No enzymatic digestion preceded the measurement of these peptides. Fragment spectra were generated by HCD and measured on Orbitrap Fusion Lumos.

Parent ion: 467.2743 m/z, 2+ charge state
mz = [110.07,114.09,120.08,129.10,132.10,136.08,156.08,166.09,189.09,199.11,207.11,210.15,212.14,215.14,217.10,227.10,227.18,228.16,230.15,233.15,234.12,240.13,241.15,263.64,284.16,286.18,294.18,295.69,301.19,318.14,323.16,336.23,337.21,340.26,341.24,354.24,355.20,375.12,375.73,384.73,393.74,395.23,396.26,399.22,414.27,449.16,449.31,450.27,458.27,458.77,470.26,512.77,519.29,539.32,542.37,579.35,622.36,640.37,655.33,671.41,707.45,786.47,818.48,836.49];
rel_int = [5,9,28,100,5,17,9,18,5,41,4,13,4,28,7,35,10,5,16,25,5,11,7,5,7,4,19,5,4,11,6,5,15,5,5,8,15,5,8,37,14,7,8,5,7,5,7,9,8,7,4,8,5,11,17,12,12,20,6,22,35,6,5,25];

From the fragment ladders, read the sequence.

The precursor's neutral mass is 932.534 Da, given m/z 467.2743 and charge 2+.

Reading from the C-terminal end, the y series starts at water plus a proton (19.018):
y1 166.09: +147.07 = F
y2 294.18: +128.09 = K
y3 395.23: +101.05 = T
y5 579.35: +184.12 = a gap that may be A + L/I (this step gives no order)
y6 707.45: +128.10 = K
y7 836.49: +129.04 = E
Spacing between the final y ion and MH+: 97.05 = P

b series, N-terminal end first, starting from the mass of a proton (1.007):
b2 227.10: +226.09 = a gap that may be E + P (this step gives no order)
b3 355.20: +128.10 = K
b5 539.32: +184.12 = a gap that may be A + L/I (this step gives no order)
b6 640.37: +101.05 = T
Last b ion to whole peptide (MH+, less water): 275.16 = a gap that may be F + K (this step gives no order)

These singly charged ions give only part of the sequence: PEK[gap 184.12]TKF.

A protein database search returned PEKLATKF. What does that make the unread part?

LA accounts for the 184.12 gap (calc. 184.121).
The whole peptide comes to 932.533 Da, against 932.534 measured.

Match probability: 99%
Marked peaks:
* 166.09 = y(1)
* 294.18 = y(2)
* 395.23 = y(3)
* 579.35 = y(5)
* 707.45 = y(6)
* 836.49 = y(7)
* 227.10 = b(2)
* 355.20 = b(3)
* 539.32 = b(5)
* 640.37 = b(6)
* 384.73 = b(7) 2+
* 818.48 = y(7)-H2O
* 450.27 = b(4)-H2O
* 622.36 = b(6)-H2O
* 375.73 = b(7)-H2O 2+
* 199.11 = a(2)
* 458.27 = parent-H2O 2+
* 458.77 = parent-NH3 2+
* 212.14 = internal TK-H2O
* 230.15 = internal TK
* 286.18 = internal LAT
* 301.19 = internal ATK
* 414.27 = internal KLAT
* 120.08 = immonium F